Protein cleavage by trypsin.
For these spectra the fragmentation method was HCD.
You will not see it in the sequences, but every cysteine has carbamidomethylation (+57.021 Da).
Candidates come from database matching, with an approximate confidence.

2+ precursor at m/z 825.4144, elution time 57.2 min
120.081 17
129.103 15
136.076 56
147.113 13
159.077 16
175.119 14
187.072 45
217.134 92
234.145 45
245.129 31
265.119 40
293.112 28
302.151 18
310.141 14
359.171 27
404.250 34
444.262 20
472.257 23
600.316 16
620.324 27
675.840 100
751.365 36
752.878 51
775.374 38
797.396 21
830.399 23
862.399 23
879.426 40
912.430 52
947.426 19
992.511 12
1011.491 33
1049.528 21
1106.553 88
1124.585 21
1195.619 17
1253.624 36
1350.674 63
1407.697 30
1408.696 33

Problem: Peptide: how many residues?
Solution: It contains 16 residues.

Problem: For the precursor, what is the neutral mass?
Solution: First m/z − 1.00728, then × 2: 1648.814 Da.

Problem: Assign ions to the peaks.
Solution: 147.113 y1 +K, 234.145 y2 +S, 404.250 y4 +GI, 620.324 y6 +TD, 751.365 y7 +M, 879.426 y8 +Q, 992.511 y9 +I, 1049.528 y10 +G, 1106.553 y11 +G, 1253.624 y12 +F, 1350.674 y13 +P, 675.840 y13^2+, 187.072 b2 +GE, 129.103 y1-H2O, 862.399 y8-NH3, 159.077 a2, 217.134 internal-PF-CO, 245.129 internal-PF, 302.151 internal-PFG, 359.171 internal-PFGG, 472.257 internal-PFGGI, 600.316 internal-PFGGIQ, 120.081 Imm-F

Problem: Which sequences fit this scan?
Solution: GEIPFGGIQMTDGISK
Confidence: near certain
Lower-ranked matches: none in contention
Likely co-fragmented peptide: SGPPDALVDMYGISAR, 2+, precursor 824.91. Ions: 175.119 y1, 797.396 y7, 912.430 y8, 1011.491 y9, 1124.585 y10, 1195.619 y11, 1407.697 y13